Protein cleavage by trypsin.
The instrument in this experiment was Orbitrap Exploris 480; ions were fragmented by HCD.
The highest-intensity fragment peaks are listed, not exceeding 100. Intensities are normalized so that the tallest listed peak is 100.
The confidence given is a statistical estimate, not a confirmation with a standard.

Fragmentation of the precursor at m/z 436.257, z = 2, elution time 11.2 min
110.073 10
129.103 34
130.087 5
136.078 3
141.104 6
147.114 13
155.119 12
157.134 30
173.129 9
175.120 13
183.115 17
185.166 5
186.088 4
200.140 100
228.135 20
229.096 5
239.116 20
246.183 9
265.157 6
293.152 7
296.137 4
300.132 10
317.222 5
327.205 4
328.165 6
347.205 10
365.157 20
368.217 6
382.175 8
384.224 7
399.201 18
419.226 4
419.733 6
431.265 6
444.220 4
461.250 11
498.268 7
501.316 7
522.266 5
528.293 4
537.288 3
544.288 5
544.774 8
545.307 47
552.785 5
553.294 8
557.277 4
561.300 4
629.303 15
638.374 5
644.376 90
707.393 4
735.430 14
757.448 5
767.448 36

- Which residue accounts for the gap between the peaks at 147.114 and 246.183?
  Measured gap 99.069 versus residue mass 99.068: a match to valine (V).

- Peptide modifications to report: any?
  No modification to report.

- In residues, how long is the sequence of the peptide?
  A total of 8 residues.

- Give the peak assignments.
  147.11	y1 +K
246.18	y2 +V
317.22	y3 +A
431.27	y4 +N
545.31	y5 +N
644.38	y6 +V
228.14	b2 +NL
327.21	b3 +V
129.10	y1-H2O
130.09	y1-NH3
537.29	b5-H2O
707.39	b7-H2O
200.14	a2
186.09	internal-NA
229.10	internal-NN
300.13	internal-NNA
328.17	internal-VNN
399.20	internal-VNNA

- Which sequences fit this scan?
  NLVNNAVK
Probability correct: 0.99